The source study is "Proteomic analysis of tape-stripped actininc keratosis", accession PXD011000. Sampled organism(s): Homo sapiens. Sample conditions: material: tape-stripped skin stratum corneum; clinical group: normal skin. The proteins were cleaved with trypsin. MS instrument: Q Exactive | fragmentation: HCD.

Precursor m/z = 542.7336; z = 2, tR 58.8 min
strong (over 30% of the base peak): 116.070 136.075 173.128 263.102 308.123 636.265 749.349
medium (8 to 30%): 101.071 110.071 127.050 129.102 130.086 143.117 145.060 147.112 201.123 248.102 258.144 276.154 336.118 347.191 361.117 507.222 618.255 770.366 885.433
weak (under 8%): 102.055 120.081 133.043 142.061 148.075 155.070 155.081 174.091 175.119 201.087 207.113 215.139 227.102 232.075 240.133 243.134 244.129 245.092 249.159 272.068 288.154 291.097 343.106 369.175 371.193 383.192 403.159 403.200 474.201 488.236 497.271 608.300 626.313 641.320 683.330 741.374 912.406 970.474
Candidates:
- (+57.02)-DYIEC(+57.02)AEK (85%)
- D(+57.02)YIEC(+57.02)AEK (5%)
The site of the modification is ambiguous.
Formula: C45H69N11O18S; Theoretical neutral mass: 1083.4543 Da; Error: -1.5 ppm; Share of listed intensity explained: 55%; Bonds covered: 7 of 7; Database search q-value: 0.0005; Protein: Serpin B7 (SERPINB7, O75635); Protein positions: 113-120; Species: Homo sapiens; Precursor neutral mass: 1083.453 Da
Peak assignments (top candidate):
y1	147.112
y2	276.154
y3	347.191
y4	507.222
y5	636.265
y6	749.349
y7	912.406
b2	336.118
y1-H2O	129.102
y1-NH3	130.086
y2-H2O	258.144
y5-H2O	618.255
a1	145.060
a2	308.123
int AE	201.087
int IE-CO	215.139
int C(+57.02)A	232.075
int IE	243.134
int EC(+57.02)A-H2O	343.106
int EC(+57.02)A	361.117
int IEC(+57.02)A	474.201
imm. E	102.055
imm. C(cam)	133.043
imm. Y	136.075